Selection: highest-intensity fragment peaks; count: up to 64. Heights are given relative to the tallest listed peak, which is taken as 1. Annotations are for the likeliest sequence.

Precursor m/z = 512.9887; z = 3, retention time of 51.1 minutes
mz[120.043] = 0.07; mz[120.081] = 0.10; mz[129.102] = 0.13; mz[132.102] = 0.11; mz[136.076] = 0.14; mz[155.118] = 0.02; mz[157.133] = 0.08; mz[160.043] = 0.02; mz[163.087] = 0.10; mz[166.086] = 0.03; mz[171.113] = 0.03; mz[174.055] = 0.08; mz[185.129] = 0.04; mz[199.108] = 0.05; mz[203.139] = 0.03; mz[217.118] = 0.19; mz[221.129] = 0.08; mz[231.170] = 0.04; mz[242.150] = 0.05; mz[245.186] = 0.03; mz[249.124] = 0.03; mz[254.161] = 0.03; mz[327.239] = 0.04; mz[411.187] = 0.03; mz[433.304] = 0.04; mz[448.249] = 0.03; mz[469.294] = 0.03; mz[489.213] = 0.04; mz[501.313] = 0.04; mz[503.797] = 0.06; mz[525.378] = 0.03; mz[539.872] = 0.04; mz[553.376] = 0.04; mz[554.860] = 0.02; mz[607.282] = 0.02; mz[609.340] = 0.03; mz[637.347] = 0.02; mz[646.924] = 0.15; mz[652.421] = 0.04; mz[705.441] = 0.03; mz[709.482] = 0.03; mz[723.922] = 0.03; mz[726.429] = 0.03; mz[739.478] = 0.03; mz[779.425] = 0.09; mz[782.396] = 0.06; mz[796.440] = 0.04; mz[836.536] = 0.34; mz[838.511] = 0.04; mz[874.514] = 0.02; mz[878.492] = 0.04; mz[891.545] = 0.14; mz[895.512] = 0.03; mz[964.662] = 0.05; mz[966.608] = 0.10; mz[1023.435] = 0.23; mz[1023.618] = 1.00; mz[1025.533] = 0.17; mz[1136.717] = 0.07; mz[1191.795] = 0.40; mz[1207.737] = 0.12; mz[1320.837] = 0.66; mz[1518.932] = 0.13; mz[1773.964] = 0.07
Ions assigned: y2 217.12, b2 185.13, b3 242.15, b8²⁺ 433.30, b9 964.66, b11 1191.80, b12 1320.84, y2-H2O 199.11, a2 157.13
Best candidate: LAGLKILRVINEPT
Est. probability: 90%
PTMs: none
Precursor mass error: +2.8 ppm
Cleavages seen: 6 of 13
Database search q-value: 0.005
From protein: Heat shock 70 kDa protein 13 (HSPA13, P48723)
Taxon: Homo sapiens
Measured neutral mass: 1535.944 Da

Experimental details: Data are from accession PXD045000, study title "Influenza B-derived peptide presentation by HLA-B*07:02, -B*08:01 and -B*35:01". The sample originates from Homo sapiens. Sample conditions: strain: C1R.B*07:02; material: B-lymphoblastoid cells; genotype: transfected with HLA-B*07:02; treatment: uninfected; extract: HLA class I peptides immunopurified with W6/32 antibody; fraction: pool 8. Enzyme: none (no digestion step). For these measurements the instrument was Q Exactive.